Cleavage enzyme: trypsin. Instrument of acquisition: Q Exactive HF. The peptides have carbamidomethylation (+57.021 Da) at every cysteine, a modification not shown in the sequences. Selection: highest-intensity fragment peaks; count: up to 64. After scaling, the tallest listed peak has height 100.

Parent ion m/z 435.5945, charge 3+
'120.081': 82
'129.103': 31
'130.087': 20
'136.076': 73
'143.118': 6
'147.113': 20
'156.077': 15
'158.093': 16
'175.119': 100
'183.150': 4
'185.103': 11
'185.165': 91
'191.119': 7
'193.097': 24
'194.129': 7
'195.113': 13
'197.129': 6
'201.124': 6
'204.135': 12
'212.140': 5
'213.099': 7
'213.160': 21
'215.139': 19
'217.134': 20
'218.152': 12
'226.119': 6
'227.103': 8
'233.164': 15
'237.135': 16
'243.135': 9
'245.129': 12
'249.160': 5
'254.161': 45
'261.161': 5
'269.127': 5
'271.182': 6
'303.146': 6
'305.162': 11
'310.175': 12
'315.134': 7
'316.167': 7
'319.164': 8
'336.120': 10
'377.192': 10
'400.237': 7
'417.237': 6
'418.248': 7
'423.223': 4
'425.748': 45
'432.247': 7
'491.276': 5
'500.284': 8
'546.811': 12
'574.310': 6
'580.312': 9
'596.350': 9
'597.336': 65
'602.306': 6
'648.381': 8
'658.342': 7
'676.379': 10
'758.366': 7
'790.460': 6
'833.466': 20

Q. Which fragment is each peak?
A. 175.119 -> y1 +R; 500.284 -> y4 +PVE; 597.336 -> y5 +P; 425.748 -> y7++ +PR; 546.811 -> y9++ +IE; 596.350 -> y10++ +V; 213.160 -> b2 +LV; 158.093 -> y1-NH3; 580.312 -> y5-NH3; 833.466 -> y7-NH3; 417.237 -> y7-NH3++; 185.165 -> a2; 423.223 -> PPVE internal; 676.379 -> PRPPVE internal

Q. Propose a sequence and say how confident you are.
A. LVIEPRPPVER
Assignment confidence: 99%

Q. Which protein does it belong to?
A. dCTP deaminase (dcd, B4ESY9, Proteus mirabilis), residues 17 to 27.

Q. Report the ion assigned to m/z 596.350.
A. m/z 596.350 is due to y10++, that is, the last 10 residues (VIEPRPPVER), charge 2+.